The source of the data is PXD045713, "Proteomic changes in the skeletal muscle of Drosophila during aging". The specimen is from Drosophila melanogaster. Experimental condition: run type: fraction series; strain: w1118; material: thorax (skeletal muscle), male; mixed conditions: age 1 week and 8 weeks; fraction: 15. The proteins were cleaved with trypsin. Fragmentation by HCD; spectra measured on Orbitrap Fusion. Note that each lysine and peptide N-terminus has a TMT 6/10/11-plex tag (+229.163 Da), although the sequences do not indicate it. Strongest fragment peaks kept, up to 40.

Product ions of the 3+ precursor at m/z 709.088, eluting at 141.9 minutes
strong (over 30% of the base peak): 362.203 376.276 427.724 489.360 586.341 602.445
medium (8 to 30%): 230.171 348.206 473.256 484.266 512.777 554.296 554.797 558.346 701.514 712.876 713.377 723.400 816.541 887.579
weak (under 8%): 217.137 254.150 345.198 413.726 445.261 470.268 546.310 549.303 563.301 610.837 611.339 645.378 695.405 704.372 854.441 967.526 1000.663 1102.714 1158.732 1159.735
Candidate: DGALHMIGTLADVLLK (confidence 99%)
Modified residues: only the fixed ones
Elemental formula: C90[13C]8H167N21[15N]2O26S
Bond coverage: 14 of 15
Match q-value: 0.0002
Protein: GH01576p (msk, Q86NK4)
Position in protein: 432-447
Neutral mass: 2124.242 Da
Explained peaks: tag ion at 230.171, b1 at 345.198, b5²⁺ at 362.203, y1 at 376.276, b6²⁺ at 427.724, a3 at 445.261, b3 at 473.256, b7²⁺ at 484.266, y2 at 489.360, b8²⁺ at 512.777, b9-H2O²⁺ at 554.296, b9-H2O²⁺+i at 554.797, a4 at 558.346, b9²⁺ at 563.301, b4 at 586.341, y3 at 602.445, b10-H2O²⁺ at 610.837, b10-H2O²⁺+i at 611.339, a5 at 695.405, y4 at 701.514, b12²⁺ at 712.876, b12²⁺+i at 713.377, b5 at 723.400, y5 at 816.541, b6 at 854.441, y6 at 887.579, b7 at 967.526, y7 at 1000.663, y9 at 1158.732, y9+i at 1159.735